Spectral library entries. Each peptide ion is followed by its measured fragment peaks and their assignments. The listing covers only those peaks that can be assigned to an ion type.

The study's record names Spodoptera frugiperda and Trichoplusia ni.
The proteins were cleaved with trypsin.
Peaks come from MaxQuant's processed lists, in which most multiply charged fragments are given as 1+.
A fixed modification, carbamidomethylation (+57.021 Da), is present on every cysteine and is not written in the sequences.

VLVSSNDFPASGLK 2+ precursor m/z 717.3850
120.081 [2422] imm. F
129.102 [2493] y1-H2O
130.086 [956] y1-NH3
141.102 [599] PA-CO internal
147.113 [1931] y1
159.112 [602] VS-CO internal
169.097 [1032] PA internal
185.165 [10000] a2
187.107 [1108] VS internal
213.159 [9868] b2
256.129 [862] PAS internal
312.227 [547] b3
317.217 [912] y3
404.250 [1364] y4
426.235 [883] PASGL internal
572.340 [6641] y6
719.410 [2585] y7
834.434 [961] y8
948.476 [898] y9
1035.506 [1599] y10
1122.541 [3428] y11
1221.606 [1305] y12
Est. probability: 99%

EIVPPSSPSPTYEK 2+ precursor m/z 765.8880
129.102 [804] y1-H2O
130.086 [546] y1-NH3
136.076 [887] imm. Y
147.113 [1068] y1
157.097 [213] PS-CO internal
167.118 [163] PP-CO internal
169.134 [321] VP-CO internal
171.113 [263] PT-CO internal
181.097 [263] PT-H2O internal
185.092 [442] PS internal
195.113 [300] PP internal
197.128 [537] VP internal
199.108 [249] PT internal
215.139 [3008] a2
225.123 [588] b2-H2O
243.134 [2502] b2
254.113 [306] PSS-H2O internal
258.145 [587] y2-H2O
272.124 [191] PSS internal
276.155 [373] y2
282.145 [420] PPS internal
324.191 [237] b3-H2O
369.177 [439] PPSS internal
439.216 [216] y3
445.715 [396] y8-H2O^2
491.213 [228] PTYE internal
553.261 [490] PPSSPS internal
637.320 [998] y5
724.352 [253] y6
821.404 [1517] y7
908.436 [949] y8
977.453 [171] y9-H2O
995.468 [1333] y9
1074.509 [281] y10-H2O
1092.521 [4106] y10
1171.565 [617] y11-H2O
1189.573 [10000] y11
Est. probability: 99%